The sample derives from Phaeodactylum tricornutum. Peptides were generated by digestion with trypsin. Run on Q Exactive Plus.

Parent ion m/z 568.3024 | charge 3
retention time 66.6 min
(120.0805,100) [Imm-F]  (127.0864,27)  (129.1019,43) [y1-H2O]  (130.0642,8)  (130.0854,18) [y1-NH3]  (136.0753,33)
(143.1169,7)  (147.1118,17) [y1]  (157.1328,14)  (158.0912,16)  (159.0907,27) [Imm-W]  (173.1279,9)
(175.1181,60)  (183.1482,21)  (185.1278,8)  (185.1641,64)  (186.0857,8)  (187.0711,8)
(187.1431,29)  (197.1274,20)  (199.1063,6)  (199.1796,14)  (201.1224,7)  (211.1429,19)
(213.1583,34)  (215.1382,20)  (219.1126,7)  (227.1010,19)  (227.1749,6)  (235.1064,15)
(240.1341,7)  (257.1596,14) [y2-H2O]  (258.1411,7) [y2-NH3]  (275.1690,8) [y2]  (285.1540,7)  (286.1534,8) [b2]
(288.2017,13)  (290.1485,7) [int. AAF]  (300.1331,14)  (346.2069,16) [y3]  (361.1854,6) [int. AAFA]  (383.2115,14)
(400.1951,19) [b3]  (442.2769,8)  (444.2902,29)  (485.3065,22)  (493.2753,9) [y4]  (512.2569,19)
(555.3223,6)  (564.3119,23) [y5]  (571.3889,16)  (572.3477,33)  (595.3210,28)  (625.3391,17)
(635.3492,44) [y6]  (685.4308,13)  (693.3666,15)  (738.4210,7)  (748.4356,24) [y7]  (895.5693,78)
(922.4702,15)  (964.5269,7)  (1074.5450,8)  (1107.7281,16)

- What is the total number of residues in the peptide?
  Length: 16 residues.

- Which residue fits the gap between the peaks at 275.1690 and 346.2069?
  The spacing of 71.0379 matches alanine (A), whose residue mass is 71.0371.

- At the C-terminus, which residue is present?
  Lysine, i.e. K.

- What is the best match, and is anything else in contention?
  VWNAADGQLLAAFAQK
ID confidence: 99%
Other contenders: none found

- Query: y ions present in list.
  y1, y2, y3, y4, y5, y6 and y7.

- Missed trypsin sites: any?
  None.

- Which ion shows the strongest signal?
  The m/z 120.0805 peak is Imm-F, meaning the immonium ion of phenylalanine.

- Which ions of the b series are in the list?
  b2 and b3.